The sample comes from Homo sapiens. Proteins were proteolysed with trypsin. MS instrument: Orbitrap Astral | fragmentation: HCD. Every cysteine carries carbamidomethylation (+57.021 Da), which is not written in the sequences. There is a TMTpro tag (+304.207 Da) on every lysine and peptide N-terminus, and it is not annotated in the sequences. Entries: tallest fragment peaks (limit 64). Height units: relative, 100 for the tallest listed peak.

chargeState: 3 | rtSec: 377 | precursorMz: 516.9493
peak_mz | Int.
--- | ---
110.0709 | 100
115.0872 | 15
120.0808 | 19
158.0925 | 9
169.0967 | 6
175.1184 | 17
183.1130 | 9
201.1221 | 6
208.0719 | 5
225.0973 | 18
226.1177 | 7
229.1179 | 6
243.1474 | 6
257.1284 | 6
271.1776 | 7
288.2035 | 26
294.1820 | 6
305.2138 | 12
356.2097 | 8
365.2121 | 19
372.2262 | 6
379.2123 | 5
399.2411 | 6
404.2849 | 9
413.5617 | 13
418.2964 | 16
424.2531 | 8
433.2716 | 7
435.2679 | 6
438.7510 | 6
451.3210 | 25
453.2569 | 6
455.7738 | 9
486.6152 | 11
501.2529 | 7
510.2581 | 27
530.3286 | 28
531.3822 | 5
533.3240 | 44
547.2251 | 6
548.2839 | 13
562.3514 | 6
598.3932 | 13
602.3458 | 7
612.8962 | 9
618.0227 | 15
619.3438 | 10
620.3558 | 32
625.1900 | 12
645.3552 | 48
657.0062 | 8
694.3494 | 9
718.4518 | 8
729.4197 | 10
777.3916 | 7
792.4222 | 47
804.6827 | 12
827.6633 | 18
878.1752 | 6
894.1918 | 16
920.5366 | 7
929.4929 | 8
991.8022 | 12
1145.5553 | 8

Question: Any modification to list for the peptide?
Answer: No modification to report.

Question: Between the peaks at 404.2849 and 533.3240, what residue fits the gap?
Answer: A gap of 129.0391 fits glutamate (E), residue mass 129.0426.

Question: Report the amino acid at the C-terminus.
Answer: Residue: arginine (R).

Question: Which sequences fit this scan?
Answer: VESHFDLELR
Posterior probability: 99%
Runners-up: -

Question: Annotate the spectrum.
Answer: {"immonium H": 110.0709, "immonium F": 120.0808, "y1-NH3": 158.0925, "y1": 175.1184, "int. DL-CO": 201.1221, "int. SH": 225.0973, "int. DL": 229.1179, "y2-NH3": 271.1776, "y2": 288.2035, "whole tag": 305.2138, "b4²⁺": 379.2123, "b1": 404.2849, "b6-H2O²⁺": 501.2529, "b6²⁺": 510.2581, "y4": 530.3286, "b2": 533.3240, "b3-H2O": 602.3458, "b3": 620.3558, "y5": 645.3552, "y6": 792.4222, "y9": 1145.5553}

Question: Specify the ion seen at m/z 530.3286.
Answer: The signal at m/z 530.3286 is annotated y4: the last 4 residues (LELR), charge 1+.

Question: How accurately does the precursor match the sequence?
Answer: Error in ppm: -0.5 (calculated m/z 516.9496).

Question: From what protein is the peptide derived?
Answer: Pre-mRNA-processing-splicing factor 8 (PRPF8, Q6P2Q9), residues 677 to 686.

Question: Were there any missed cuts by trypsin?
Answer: Count: 0.